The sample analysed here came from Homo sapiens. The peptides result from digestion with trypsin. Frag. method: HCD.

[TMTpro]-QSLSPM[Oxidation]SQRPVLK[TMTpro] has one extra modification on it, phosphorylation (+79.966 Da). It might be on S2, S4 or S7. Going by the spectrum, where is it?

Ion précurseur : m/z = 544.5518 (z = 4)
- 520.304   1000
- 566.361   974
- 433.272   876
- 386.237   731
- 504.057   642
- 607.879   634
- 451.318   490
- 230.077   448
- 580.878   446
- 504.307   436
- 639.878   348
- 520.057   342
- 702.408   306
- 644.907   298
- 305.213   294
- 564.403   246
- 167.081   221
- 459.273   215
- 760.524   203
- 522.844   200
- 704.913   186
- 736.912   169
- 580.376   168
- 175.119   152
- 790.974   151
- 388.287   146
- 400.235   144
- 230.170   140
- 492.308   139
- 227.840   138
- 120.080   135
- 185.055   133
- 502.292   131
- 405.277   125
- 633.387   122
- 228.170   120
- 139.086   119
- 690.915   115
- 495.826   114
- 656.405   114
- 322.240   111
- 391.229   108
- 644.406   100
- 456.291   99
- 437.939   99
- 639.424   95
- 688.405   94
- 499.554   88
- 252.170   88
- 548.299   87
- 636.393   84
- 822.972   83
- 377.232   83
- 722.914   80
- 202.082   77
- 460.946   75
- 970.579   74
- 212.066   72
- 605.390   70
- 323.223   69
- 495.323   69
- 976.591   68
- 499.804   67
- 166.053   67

The residue carrying it is S4: [TMTpro]-QSLS[Phospho]PM[Oxidation]SQRPVLK[TMTpro]. b2 at 520.304 and b3 at 633.387: consistent with S4, not with S2. With the modification on S4 there is a fit to y9+++ at 459.273, y7++ at 566.361 and y8++ at 639.878; with it on S7 there is not.

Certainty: firm
Fragment assignments: 305.213 (cleaved tag), 405.277 (a1), 433.272 (b1), 451.318 (y1), 459.273 (y9+++), 492.308 (a2), 502.292 (b2-H2O), 520.057 (parent-H3PO4++++), 520.304 (b2), 522.844 (y6++), 564.403 (y2), 566.361 (y7++), 605.390 (a3), 607.879 (y8-CH4SO++), 633.387 (b3), 639.878 (y8++), 656.405 (y9-CH4SO++), 688.405 (y9++), 702.408 (b4-H3PO4), 722.914 (y10-H3PO4++), 760.524 (y4), 822.972 (y12-H3PO4++)